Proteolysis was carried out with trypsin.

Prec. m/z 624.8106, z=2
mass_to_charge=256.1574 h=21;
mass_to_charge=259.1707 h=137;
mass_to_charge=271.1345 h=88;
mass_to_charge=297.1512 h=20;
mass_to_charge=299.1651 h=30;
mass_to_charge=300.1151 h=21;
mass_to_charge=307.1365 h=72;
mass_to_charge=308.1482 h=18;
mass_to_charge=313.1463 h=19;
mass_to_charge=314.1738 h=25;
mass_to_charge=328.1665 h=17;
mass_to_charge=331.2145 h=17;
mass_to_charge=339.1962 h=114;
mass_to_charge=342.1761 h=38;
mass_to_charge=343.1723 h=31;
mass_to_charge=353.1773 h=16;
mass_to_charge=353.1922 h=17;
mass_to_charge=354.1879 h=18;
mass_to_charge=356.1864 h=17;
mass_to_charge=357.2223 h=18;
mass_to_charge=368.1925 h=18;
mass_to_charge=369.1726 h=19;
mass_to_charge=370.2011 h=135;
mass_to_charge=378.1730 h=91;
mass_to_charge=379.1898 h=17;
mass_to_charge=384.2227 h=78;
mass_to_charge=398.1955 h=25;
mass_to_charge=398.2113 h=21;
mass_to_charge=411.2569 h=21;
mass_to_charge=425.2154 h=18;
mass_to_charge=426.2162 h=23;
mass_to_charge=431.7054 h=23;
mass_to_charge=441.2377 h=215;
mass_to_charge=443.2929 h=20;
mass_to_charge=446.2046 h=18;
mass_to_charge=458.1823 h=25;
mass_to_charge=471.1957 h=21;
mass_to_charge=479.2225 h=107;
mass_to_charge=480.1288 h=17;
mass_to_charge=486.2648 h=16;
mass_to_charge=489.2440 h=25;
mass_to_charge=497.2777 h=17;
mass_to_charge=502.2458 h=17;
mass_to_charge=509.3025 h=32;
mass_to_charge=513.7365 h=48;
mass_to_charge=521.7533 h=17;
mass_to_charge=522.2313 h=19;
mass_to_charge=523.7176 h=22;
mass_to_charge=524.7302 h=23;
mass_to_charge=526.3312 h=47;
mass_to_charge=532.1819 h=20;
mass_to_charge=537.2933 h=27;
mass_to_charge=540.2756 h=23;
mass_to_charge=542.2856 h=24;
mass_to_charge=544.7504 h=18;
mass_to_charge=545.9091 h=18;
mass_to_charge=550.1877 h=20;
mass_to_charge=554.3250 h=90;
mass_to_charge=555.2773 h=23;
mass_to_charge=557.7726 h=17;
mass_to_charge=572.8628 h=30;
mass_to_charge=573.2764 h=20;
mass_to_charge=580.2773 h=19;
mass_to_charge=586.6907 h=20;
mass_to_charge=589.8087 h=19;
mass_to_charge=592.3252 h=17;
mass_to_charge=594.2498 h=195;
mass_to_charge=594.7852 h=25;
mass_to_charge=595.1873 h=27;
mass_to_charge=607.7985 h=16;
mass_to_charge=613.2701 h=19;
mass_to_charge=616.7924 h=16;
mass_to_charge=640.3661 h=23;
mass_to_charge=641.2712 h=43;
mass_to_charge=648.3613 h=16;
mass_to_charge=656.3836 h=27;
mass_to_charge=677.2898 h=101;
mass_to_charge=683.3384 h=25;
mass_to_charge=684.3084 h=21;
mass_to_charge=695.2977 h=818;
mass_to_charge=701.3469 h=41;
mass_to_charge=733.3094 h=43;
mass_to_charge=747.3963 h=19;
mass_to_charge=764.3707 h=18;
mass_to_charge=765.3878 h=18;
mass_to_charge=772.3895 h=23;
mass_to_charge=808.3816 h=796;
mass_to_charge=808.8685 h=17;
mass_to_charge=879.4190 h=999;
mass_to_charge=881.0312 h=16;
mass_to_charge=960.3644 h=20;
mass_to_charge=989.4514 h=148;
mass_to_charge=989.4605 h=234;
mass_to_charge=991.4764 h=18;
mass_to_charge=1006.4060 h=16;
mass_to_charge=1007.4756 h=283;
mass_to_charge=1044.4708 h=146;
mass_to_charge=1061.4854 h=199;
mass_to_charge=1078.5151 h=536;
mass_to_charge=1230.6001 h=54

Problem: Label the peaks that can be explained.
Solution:
ion	m/z
y2	307.1365
y3	378.1730
y4	479.2225
y5	594.2498
y6	695.2977
y7	808.3816
y8	879.4190
y9	1007.4756
y10	1078.5151
b4	370.2011
b5	441.2377
b6	554.3250
y6-H2O	677.2898
y8-NH3++	431.7054
y9-H2O	989.4605
y10-NH3	1061.4854
y11-H2O++	580.2773
b4-NH3	353.1773
b6-NH3	537.2933
a6	526.3312
AQAI internal	384.2227

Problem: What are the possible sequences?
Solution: AVAQAITDTAC(+57.02)K
Posterior probability: 99%